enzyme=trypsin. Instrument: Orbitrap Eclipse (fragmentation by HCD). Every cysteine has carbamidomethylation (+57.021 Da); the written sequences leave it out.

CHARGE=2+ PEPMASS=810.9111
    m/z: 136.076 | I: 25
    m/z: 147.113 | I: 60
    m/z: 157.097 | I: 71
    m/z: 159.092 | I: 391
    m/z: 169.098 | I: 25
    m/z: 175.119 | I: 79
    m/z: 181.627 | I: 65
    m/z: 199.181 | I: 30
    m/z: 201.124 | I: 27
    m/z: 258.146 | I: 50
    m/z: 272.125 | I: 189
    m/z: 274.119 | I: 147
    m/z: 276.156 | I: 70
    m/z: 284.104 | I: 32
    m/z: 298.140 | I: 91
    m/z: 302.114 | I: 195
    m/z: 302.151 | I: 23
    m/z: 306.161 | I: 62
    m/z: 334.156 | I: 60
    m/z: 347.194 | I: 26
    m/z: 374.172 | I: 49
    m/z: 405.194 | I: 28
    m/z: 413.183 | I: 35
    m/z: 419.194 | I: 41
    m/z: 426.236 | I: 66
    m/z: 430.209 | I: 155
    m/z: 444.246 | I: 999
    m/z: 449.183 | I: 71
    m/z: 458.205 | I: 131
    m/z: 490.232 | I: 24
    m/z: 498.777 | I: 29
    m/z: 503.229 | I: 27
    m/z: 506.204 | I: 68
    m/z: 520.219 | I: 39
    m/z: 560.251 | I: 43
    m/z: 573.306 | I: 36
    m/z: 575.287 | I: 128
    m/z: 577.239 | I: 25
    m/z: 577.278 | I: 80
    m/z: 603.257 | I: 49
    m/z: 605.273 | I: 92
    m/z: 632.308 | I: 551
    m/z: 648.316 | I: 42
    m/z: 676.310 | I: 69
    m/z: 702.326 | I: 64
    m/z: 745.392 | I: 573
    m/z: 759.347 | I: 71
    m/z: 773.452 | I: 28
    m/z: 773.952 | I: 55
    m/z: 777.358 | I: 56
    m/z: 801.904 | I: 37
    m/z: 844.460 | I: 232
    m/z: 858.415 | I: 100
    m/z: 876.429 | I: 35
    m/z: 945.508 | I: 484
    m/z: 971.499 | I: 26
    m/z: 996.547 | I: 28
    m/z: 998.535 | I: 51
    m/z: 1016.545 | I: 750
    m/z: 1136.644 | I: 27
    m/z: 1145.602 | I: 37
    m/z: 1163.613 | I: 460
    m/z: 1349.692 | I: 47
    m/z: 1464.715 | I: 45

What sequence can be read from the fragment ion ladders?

The precursor m/z of 810.9111 at charge 2+ translates to a neutral mass of 1619.808 Da.

Stepping through the y ions from the C-terminus, beginning from water plus a proton (19.018):
y1 147.113: +128.095 = K
y2 276.156: +129.043 = E
y3 347.194: +71.038 = A
y4 444.246: +97.052 = P
y5 575.287: +131.041 = M
y6 632.308: +57.021 = G
y7 745.392: +113.084 = L/I
y8 844.460: +99.068 = V
y9 945.508: +101.048 = T
y10 1016.545: +71.037 = A
y11 1163.613: +147.068 = F
y12 1349.692: +186.079 = W
y13 1464.715: +115.023 = D
The last y ion falls 156.10 short of MH+, which corresponds to a gap that fits R, or G + V (order open)

The b ladder begins at 1.007 (a proton) and is read from the N-terminus:
b? 157.097: +156.090 = a gap that fits R, or G + V (order open)
b? 272.125: +115.028 = D
b? 458.205: +186.080 = W
b? 605.273: +147.068 = F
b? 676.310: +71.037 = A
b? 777.358: +101.048 = T
b? 876.429: +99.071 = V

Reading, N- to C-terminus: {156.090}DWFATVLGMPAEK (unresolved stretches are given as masses). Any L could be I.

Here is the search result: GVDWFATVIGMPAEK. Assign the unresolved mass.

156.090: GV, 156.090 by calculation
Whole peptide: calculated 1619.802 Da, measured 1619.808.

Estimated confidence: 0.99
Fragment ions:
m/z 147.113: y1
m/z 157.097: b2
m/z 159.092: W immonium
m/z 169.098: PA internal
m/z 201.124: TV internal
m/z 258.146: y2-H2O
m/z 272.125: b3
m/z 274.119: DW-CO internal
m/z 276.156: y2
m/z 298.140: PAE internal
m/z 302.114: DW internal
m/z 302.151: IGM internal
m/z 306.161: WF-CO internal
m/z 334.156: WF internal
m/z 347.194: y3
m/z 405.194: WFA internal
m/z 426.236: y4-H2O
m/z 430.209: a4
m/z 444.246: y4
m/z 449.183: DWF internal
m/z 458.205: b4
m/z 520.219: DWFA internal
m/z 573.306: y11-H2O 2+
m/z 575.287: y5
m/z 577.278: a5
m/z 605.273: b5
m/z 632.308: y6
m/z 648.316: a6
m/z 676.310: b6
m/z 745.392: y7
m/z 759.347: b7-H2O
m/z 777.358: b7
m/z 801.904: precursor-H2O 2+
m/z 844.460: y8
m/z 858.415: b8-H2O
m/z 876.429: b8
m/z 945.508: y9
m/z 971.499: b9-H2O
m/z 998.535: y10-H2O
m/z 1016.545: y10
m/z 1145.602: y11-H2O
m/z 1163.613: y11
m/z 1349.692: y12
m/z 1464.715: y13